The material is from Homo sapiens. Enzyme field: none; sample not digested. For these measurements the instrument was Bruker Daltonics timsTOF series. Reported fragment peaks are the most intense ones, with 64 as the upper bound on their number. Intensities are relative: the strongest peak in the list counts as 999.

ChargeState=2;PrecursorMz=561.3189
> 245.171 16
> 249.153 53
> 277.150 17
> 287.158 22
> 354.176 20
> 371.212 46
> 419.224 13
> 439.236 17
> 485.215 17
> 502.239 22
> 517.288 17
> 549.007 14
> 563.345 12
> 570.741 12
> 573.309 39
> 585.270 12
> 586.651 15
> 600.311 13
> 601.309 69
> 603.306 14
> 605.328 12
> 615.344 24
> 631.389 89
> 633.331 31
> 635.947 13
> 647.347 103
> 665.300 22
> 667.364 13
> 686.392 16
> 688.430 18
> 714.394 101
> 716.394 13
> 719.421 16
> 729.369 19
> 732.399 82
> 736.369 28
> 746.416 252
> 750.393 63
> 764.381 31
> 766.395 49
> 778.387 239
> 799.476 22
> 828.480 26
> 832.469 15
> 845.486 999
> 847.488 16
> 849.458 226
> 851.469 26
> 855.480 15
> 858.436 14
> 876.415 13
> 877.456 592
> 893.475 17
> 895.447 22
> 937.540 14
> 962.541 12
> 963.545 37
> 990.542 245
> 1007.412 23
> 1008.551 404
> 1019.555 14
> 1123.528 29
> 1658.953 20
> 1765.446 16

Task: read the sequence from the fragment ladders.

The precursor, m/z 561.3189 with charge state 2+, has neutral mass 1120.623 Da.

For the y series, read from the C-terminus and start from water plus a proton (19.018):
y? 631.389: +612.371 = an open gap
y? 746.416: +115.027 = D
y? 845.486: +99.070 = V
y? 1008.551: +163.065 = Y
Subtracting the last y ion from MH+: 113.08 = L/I

The b series is read from the N-terminus and starts from a proton (1.007):
b2 277.150: +276.143 = perhaps L/I + Y (order unknown)
b? 647.347: +370.197 = an open gap
b? 778.387: +131.040 = M
b? 877.456: +99.069 = V
b? 990.542: +113.086 = L/I
Gap between the last b ion and the whole peptide (MH+, less water): 113.08 = L/I

Between the cleavages of b 647.347 and y 631.389, by the precursor mass: 156.10 = R

The spectrum matches LYVDRMVLL, whose calculated mass is 1120.631 Da. Telling L from I takes more than these masses.

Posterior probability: 99%
Fragment annotation:
m/z 845.486: y7
m/z 877.456: b7
m/z 1008.551: y8
m/z 746.416: y6
m/z 990.542: b8
m/z 778.387: b6
m/z 849.458: a7
m/z 647.347: b5
m/z 631.389: y5
m/z 750.393: a6
m/z 249.153: a2
m/z 502.239: internal VDRM
m/z 277.150: b2
m/z 439.236: b7++
m/z 962.541: a8